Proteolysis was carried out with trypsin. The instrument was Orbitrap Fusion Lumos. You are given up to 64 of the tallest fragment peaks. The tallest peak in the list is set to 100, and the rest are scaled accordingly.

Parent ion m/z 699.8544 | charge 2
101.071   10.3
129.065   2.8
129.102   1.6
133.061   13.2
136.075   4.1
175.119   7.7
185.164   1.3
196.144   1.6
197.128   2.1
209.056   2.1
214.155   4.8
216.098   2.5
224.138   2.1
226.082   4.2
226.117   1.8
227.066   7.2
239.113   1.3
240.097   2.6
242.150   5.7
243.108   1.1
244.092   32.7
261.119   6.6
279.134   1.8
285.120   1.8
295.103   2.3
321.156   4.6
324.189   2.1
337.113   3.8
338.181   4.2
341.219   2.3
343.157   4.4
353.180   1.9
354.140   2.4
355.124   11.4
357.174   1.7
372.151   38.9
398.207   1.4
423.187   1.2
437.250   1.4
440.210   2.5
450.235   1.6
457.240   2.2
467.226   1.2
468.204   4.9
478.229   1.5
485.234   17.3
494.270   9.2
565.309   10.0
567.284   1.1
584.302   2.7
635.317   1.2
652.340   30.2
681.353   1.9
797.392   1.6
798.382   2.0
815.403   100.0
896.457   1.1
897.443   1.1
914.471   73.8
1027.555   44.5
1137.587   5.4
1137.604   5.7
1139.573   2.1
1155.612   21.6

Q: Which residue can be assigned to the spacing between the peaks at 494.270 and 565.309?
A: It works out to 71.039, which fits alanine (A) (residue mass 71.037).

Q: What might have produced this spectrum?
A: DQQLVYSAGVYR (99%)

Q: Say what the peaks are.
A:
y1: 175.119
y2: 338.181
y3: 437.250
y4: 494.270
y5: 565.309
y6: 652.340
y7: 815.403
y8: 914.471
y9: 1027.555
y10: 1155.612
b2: 244.092
b3: 372.151
b4: 485.234
b5: 584.302
y2-NH3: 321.156
y6-NH3: 635.317
y7-H2O: 797.392
y7-NH3: 798.382
y8-H2O: 896.457
y8-NH3: 897.443
y10-H2O: 1137.604
b2-H2O: 226.082
b2-NH3: 227.066
b3-H2O: 354.140
b3-NH3: 355.124
b4-H2O: 467.226
b4-NH3: 468.204
a2: 216.098
a4: 457.240
int. AG: 129.065
int. QL-CO: 214.155
int. QL: 242.150
int. QLV: 341.219
Imm-Q: 101.071
Imm-Y: 136.075

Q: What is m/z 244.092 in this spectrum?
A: m/z 244.092, ion b2, the first 2 residues (DQ), charge 1+.